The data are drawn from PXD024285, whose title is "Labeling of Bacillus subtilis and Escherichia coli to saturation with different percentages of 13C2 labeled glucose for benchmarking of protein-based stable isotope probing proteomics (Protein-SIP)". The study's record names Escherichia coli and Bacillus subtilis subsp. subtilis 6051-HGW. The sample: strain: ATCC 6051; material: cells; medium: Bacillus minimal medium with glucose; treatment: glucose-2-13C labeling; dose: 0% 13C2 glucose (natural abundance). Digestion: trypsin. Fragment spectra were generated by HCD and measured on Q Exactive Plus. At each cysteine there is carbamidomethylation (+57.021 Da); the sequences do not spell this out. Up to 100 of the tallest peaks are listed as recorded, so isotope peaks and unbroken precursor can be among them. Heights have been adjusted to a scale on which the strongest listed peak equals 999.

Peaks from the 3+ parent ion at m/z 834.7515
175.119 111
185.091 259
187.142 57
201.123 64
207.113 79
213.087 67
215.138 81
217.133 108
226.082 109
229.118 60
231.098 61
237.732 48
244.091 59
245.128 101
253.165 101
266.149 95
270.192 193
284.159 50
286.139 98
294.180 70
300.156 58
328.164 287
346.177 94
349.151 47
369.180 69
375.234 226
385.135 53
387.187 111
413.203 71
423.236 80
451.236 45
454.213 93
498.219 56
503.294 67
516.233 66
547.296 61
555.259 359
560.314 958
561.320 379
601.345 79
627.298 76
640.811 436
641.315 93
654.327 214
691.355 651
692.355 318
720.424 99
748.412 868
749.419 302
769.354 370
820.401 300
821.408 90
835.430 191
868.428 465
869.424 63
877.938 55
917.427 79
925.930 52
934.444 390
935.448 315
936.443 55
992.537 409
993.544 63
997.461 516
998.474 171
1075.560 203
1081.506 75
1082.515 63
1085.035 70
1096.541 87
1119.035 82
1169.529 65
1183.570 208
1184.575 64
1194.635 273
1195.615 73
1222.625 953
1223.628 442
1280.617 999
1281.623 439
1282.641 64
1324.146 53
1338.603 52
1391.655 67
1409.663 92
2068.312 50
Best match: LRPSFFPFTEPSVEVDVTCFK
Chance of being right: 99%
Mods: only the fixed ones | Chemical formula: C117H172N26O33S | Theoretical neutral mass: 2501.2301 Da | Mass error: +1.0 ppm
Interpreted peaks: 294.180 -> y2, 454.213 -> y3, 555.259 -> y4, 654.327 -> y5, 769.354 -> y6, 868.428 -> y7, 997.461 -> y8, 1096.541 -> y9, 1183.570 -> y10, 1280.617 -> y11, 640.811 -> y11^2, 1409.663 -> y12, 270.192 -> b2, 601.345 -> b5, 748.412 -> b6, 423.236 -> b7^2, 992.537 -> b8, 547.296 -> b9^2, 1222.625 -> b10, 1391.655 -> y12-18, 253.165 -> b2-17, 175.119 -> b3-18^2, 1075.560 -> b9-18, 1194.635 -> a10, 185.091 -> internal-PS, 201.123 -> internal-VT, 213.087 -> internal-TE-18, 217.133 -> internal-FP-28, 229.118 -> internal-VE, 231.098 -> internal-TE, 245.128 -> internal-FP, 266.149 -> internal-PSV-18, 284.159 -> internal-PSV, 328.164 -> internal-PFT-18, 346.177 -> internal-PFT, 413.203 -> internal-EPSV, 627.298 -> internal-PSVEVD, 641.315 -> y11^2 iso1, 749.419 -> b6 iso1, 869.424 -> y7 iso1, 993.544 -> b8 iso1, 1184.575 -> y10 iso1, 1223.628 -> b10 iso1, 1281.623 -> y11 iso1